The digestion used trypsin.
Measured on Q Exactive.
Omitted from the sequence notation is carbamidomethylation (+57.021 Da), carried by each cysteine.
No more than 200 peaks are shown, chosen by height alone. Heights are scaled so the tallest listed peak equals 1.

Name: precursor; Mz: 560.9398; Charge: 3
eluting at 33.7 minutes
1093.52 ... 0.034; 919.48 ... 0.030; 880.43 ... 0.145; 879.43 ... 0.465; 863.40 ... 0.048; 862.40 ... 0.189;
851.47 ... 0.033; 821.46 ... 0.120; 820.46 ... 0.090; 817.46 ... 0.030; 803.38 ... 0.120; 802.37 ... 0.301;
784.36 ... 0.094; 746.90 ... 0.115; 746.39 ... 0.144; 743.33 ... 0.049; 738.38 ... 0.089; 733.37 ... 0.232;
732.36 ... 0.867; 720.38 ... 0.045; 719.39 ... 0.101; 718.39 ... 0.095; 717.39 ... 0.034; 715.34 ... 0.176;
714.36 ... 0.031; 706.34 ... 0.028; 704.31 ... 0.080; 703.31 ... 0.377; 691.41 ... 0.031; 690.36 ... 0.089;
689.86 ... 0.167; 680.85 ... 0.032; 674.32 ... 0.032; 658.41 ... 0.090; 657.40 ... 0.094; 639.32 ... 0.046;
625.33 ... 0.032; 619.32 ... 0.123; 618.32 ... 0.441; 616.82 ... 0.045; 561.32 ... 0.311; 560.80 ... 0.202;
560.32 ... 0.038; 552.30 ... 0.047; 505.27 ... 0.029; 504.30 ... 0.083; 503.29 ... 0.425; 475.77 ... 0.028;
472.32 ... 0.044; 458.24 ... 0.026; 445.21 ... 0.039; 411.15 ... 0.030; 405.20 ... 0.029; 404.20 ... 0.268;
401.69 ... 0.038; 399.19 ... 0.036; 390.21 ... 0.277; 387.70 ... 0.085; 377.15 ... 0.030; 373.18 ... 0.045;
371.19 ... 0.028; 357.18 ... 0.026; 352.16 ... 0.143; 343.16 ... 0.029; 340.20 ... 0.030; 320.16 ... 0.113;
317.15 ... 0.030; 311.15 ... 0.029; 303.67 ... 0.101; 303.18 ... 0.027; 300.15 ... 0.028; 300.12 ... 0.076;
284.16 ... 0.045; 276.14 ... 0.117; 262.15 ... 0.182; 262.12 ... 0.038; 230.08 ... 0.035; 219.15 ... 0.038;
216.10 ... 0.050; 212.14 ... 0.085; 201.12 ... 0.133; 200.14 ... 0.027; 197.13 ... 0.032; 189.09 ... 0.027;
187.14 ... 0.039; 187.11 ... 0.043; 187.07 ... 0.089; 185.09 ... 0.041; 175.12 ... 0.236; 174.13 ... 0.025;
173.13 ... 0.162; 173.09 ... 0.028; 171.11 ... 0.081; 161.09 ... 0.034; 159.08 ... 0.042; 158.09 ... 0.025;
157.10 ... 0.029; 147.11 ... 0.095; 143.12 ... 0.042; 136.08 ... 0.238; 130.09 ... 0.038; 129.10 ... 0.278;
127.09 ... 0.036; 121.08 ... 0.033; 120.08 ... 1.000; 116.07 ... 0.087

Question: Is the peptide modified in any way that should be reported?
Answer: Yes, it has oxidation on M1.

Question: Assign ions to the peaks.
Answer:
immonium F	120.08
y_6	732.36
y_7	879.43
y_5	618.32
y_4	503.29
b_6	703.31
b_7	802.37
y_3	390.21
b_3	404.20
y_1	175.12
y_6+i	733.37
y_7-NH3	862.40
y_2	262.15
y_6-NH3	715.34
y_7+i	880.43
b_6^2	352.16
y_5+i	619.32
b_7+i	803.38
b_2	276.14
b_7-H2O	784.36
b_7-CH4SO	738.38
b_2-CH4SO	212.14
y_4+i	504.30
b_6+i	704.31
internal-PSD	300.12
internal-QS	216.10
y_7-NH3+i	863.40
y_3-NH3	373.18
internal-PS	185.09
b_7^2	401.69
internal-FN	262.12
internal-PSDV	399.19
internal-ND	230.08
y_9	1093.52
immonium F+i	121.08
internal-FND	377.15
b_3-CH4SO	340.20
b_3+i	405.20
internal-PS-CO	157.10
internal-DLQ	357.18
y_1-NH3	158.09

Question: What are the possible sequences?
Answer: M[+15.9949]KQPSDVFNDLQSR - 0.99

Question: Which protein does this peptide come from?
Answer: Ubiquinone biosynthesis accessory factor UbiK (yqiC, A0AAE8T4D4, Burkholderia cepacia), residues 1 to 14 (shared; other genes: 2).

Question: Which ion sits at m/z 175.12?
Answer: The m/z 175.12 peak is y_1, meaning the last residue (R), charge 1+.

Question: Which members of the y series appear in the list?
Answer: y1, y2, y3, y4, y5, y6, y7 and y9.

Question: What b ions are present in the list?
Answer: b2, b3, b6 and b7.